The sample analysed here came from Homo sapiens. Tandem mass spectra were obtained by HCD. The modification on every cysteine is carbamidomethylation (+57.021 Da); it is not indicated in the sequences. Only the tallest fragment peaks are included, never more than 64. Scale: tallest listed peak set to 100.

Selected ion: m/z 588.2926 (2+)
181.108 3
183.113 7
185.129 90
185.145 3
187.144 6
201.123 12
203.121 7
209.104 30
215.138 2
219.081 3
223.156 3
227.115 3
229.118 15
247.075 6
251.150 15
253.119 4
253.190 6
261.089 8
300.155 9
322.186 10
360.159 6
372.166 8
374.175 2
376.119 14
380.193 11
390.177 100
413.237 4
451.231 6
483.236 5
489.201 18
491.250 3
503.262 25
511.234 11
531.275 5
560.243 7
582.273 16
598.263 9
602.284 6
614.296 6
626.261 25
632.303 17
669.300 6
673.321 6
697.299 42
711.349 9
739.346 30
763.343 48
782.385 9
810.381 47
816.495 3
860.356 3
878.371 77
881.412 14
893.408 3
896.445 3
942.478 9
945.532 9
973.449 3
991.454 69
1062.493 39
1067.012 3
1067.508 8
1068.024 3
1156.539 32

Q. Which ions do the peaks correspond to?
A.
mz,ion
253.12,y2 +AY
390.18,y3 +H
503.26,y4 +I
632.30,y5 +E
763.34,y6 +M
878.37,y7 +D
991.45,y8 +L
1062.49,y9 +A
185.13,b2 +LA
413.24,b4 +LD
673.32,b6 +ME
372.17,y3-H2O
614.30,y5-H2O
860.36,y7-H2O
973.45,y8-H2O
181.11,internal HA-CO
201.12,internal LD-CO
209.10,internal HA
219.08,internal DM-CO
223.16,internal IH-CO
229.12,internal LD
247.08,internal DM
251.15,internal IH
261.09,internal ME
300.16,internal ALD
322.19,internal IHA
360.16,internal LDM
374.18,internal MEI
376.12,internal DME
380.19,internal EIH
451.23,internal EIHA
489.20,internal LDME
511.23,internal MEIH

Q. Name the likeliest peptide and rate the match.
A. LALDMEIHAY
Conf.: near certain, 99%
Runners-up: none

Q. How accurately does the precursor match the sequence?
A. Computed m/z 588.2919, giving +1.2 ppm error.